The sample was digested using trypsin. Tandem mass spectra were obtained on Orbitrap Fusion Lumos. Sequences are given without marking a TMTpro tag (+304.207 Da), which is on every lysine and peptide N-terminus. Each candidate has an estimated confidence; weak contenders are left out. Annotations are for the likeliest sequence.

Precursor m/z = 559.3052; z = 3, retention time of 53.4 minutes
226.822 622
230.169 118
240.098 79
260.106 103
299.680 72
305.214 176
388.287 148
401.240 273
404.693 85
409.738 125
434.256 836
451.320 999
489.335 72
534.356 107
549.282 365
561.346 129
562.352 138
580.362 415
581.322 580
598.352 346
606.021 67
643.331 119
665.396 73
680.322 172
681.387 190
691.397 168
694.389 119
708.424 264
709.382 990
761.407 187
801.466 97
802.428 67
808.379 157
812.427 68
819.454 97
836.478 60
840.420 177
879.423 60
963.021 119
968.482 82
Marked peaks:
* 451.320 = y1
* 580.362 = y2
* 708.424 = y3
* 836.478 = y4
* 434.256 = b1
* 581.322 = b2
* 709.382 = b3
* 840.420 = b4
* 968.482 = b5
* 562.352 = y2-H2O
* 691.397 = y3-NH3
* 819.454 = y4-NH3
* 409.738 = y4-H2O++
* 681.387 = a3
* 812.427 = a4
* 260.106 = internal QM
* 305.214 = cleaved tag
Proposed peptide: EFQMQQEK, 0.99
PTMs: only the fixed ones
Elemental formula: C61[13C]14H120N14[15N]4O22S
Theoretical neutral mass: 1674.8896 Da
Explained intensity: 60%
Backbone bonds with an ion: 7 of 7
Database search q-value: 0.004
Precursor neutral mass: 1674.894 Da
Order taken from the database: none